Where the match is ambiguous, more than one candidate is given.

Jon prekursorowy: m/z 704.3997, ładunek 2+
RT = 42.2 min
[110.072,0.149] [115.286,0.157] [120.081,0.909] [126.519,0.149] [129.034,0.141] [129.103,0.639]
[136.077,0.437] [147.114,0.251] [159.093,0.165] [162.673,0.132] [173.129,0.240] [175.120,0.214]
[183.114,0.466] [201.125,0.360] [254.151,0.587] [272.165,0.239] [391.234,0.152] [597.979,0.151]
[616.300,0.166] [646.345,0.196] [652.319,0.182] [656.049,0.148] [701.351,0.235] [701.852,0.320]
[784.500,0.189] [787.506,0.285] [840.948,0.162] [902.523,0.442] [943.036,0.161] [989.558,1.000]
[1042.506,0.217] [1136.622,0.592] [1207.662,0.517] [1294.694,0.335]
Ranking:
- ISAFSDLETLLAK, probable, 90%
Calculated monoisotopic mass: 1406.7657 Da; Precursor error: +13.6 ppm; Share of listed intensity explained: 64%; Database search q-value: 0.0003; Measured neutral mass: 1406.785 Da
Peak identities:
- imm. F, 120.08
- y1-18, 129.10
- y1, 147.11
- a2, 173.13
- b2-18, 183.11
- b2, 201.13
- b3-18, 254.15
- b3, 272.17
- y7, 787.51
- y8, 902.52
- y9, 989.56
- y10, 1136.62
- y11, 1207.66
- y12, 1294.69

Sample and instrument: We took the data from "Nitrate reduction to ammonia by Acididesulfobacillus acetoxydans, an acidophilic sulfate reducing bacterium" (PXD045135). The sample is from Acididesulfobacillus acetoxydans. Protein digestion was performed with trypsin. Acquisition: HCD on Orbitrap Exploris 480.